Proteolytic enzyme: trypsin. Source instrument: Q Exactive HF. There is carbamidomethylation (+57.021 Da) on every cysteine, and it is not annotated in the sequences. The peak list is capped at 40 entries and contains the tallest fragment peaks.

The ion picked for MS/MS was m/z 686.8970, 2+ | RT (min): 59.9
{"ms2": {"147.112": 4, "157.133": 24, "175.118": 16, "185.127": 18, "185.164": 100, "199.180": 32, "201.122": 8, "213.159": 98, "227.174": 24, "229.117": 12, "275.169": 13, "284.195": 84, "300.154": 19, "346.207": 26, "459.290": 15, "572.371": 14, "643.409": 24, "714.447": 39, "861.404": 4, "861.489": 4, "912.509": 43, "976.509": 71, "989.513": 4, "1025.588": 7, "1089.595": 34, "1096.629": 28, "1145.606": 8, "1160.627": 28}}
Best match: VLALDM[Oxidation]AALLAGAK
Match probability: 99%
Monoisotopic mass: 1371.7796 Da
Mass error: -0.1 ppm
Share of listed intensity explained: 96%
Bond coverage: 10 of 13
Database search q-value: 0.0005
Measured neutral mass: 1371.779 Da
Interpreted peaks: 147.112 -> y1, 157.133 -> internal LA-CO, 185.127 -> internal LA, 185.164 -> a2, 199.180 -> internal LL-CO, 201.122 -> y2-NH3, 213.159 -> b2, 227.174 -> internal LL, 229.117 -> internal LD, 275.169 -> y3, 284.195 -> b3, 300.154 -> internal ALD, 346.207 -> y4, 459.290 -> y5, 572.371 -> y6, 643.409 -> y7, 714.447 -> y8, 912.509 -> y10-CH4SO, 976.509 -> y10, 1025.588 -> y11-CH4SO, 1089.595 -> y11, 1096.629 -> y12-CH4SO, 1160.627 -> y12